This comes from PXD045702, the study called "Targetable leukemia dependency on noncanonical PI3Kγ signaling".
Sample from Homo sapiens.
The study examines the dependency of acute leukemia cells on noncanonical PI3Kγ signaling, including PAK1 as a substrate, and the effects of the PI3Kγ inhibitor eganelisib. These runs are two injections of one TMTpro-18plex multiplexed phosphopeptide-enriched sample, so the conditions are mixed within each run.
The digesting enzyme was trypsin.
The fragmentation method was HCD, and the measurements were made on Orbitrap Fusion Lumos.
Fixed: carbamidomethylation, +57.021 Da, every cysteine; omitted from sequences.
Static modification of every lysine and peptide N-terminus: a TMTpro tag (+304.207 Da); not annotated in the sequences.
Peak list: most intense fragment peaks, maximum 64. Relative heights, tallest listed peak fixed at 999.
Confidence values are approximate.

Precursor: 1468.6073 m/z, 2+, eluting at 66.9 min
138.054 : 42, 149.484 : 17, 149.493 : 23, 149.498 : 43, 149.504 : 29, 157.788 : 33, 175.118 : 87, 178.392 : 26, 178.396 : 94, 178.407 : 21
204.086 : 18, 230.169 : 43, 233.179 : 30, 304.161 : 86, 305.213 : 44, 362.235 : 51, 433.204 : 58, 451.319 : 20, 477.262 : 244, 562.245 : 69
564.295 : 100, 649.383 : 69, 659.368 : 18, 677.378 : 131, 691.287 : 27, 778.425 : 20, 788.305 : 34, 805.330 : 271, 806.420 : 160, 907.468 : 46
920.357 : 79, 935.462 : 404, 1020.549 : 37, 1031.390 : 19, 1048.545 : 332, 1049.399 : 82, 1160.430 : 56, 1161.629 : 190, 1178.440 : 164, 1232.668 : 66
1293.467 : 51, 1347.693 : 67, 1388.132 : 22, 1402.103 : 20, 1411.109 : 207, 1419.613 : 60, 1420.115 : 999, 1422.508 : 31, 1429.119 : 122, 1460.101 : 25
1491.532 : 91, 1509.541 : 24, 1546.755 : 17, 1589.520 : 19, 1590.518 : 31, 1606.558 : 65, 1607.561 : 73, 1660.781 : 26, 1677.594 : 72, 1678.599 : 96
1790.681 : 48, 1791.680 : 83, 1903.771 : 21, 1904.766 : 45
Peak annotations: 175.118 y1 +R; 304.161 y2 +E; 433.204 y3 +E; 562.245 y4 +E; 691.287 y5 +E; 805.330 y6 +N; 920.357 y7 +D; 1049.399 y8 +E; 1178.440 y9 +E; 1293.467 y10 +D; 1422.508 y11 +E; 1589.520 y12 +S[+79.9663]; 362.235 b1 +G; 477.262 b2 +D; 564.295 b3 +S; 677.378 b4 +I; 806.420 b5 +E; 935.462 b6 +E; 1048.545 b7 +I; 1161.629 b8 +L; 1232.668 b9 +A; 1347.693 b10 +D; 788.305 y6-NH3; 1031.390 y8-H2O; 1160.430 y9-H2O; 1491.532 y12-H3PO4; 1606.558 y13-H3PO4; 1677.594 y14-H3PO4; 1790.681 y15-H3PO4; 1903.771 y16-H3PO4; 659.368 b4-H2O; 1660.781 b13-H3PO4; 649.383 a4; 778.425 a5; 907.468 a6; 1020.549 a7; 1419.613 p-H3PO4²⁺; 305.213 cleaved tag; 1590.518 y12 iso1; 1607.561 y13-H3PO4 iso1; 1678.599 y14-H3PO4 iso1; 1791.680 y15-H3PO4 iso1; 1904.766 y16-H3PO4 iso1
Match: GDSIEEILADS[+79.9663]EDEEDNEEEER 0.99
Formula: C108[13C]7H180N27[15N]2O58P | Calculated monoisotopic mass: 2935.1940 Da | Species: Homo sapiens | Measured neutral mass: 2935.200 Da